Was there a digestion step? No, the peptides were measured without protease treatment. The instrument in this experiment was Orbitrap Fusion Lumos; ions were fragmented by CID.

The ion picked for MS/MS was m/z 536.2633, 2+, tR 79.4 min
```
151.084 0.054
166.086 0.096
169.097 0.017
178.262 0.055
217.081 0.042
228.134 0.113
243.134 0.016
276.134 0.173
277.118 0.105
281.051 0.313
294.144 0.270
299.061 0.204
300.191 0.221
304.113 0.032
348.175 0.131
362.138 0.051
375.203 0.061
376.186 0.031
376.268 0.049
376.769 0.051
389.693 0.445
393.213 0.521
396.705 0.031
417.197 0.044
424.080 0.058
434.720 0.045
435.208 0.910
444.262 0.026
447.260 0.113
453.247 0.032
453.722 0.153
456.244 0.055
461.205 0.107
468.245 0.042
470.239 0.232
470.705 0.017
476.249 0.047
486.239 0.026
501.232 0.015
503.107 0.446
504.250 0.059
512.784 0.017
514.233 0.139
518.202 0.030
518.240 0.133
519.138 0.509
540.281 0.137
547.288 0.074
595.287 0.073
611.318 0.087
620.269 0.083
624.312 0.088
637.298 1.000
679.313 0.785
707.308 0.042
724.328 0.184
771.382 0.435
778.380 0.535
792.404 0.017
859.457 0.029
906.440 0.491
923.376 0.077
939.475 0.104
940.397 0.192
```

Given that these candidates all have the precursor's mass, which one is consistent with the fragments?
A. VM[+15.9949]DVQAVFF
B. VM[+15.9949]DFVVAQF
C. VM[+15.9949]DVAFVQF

Candidate C: VM[+15.9949]DVAFVQF. Series b and y, matched ions: 5 for A, 5 for B and 10 for C.

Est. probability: 99%
Fragment annotation: 166.09: y1, 276.13: y2-H2O, 277.12: y2-NH3, 294.14: y2, 362.14: b3, 375.20: y3-H2O, 376.19: y3-NH3, 393.21: y3, 461.21: b4, 468.25: b5-CH4SO, 514.23: b5-H2O, 540.28: y4, 611.32: y5, 679.31: b6, 778.38: b7, 906.44: b8
Likely co-fragmented peptide: FFDNISSEL, charge 2, m/z 536.25; its peaks: 348.18: y3, 435.21: y4, 637.30: b5, 724.33: b6